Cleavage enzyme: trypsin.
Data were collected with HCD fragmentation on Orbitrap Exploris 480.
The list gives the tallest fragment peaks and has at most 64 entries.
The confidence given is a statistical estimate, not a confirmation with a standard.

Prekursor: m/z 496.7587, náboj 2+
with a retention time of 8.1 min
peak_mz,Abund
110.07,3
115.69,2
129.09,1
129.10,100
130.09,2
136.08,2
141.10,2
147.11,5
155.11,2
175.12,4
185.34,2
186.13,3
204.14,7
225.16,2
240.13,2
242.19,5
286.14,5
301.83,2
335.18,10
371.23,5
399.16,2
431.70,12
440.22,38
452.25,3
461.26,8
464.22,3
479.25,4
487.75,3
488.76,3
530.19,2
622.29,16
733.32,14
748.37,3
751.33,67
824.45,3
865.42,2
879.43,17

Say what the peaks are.
- 147.11: y1
- 204.14: y2
- 335.18: y3
- 464.22: y4
- 622.29: y6
- 751.33: y7
- 879.43: y8
- 440.22: y8²⁺
- 242.19: b2
- 371.23: b3
- 129.10: y1-H2O
- 130.09: y1-NH3
- 186.13: y2-H2O
- 733.32: y7-H2O
- 431.70: y8-NH3²⁺
- 225.16: b2-NH3
- 487.75: precursor-H2O²⁺

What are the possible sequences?
IKEGTEMGK
Reliability: 99%

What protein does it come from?
Adenylate kinase (adk, A0A6N7IUR6, Desulfofundulus thermobenzoicus), residues 39 to 47; the same sequence is also encoded elsewhere (other genes: 1).

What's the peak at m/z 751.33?
m/z 751.33 is assigned as y7, that is, the last 7 residues (EGTEMGK), charge 1+.

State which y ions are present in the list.
y1, y2, y3, y4, y6, y7 and y8.

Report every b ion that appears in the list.
b2 and b3.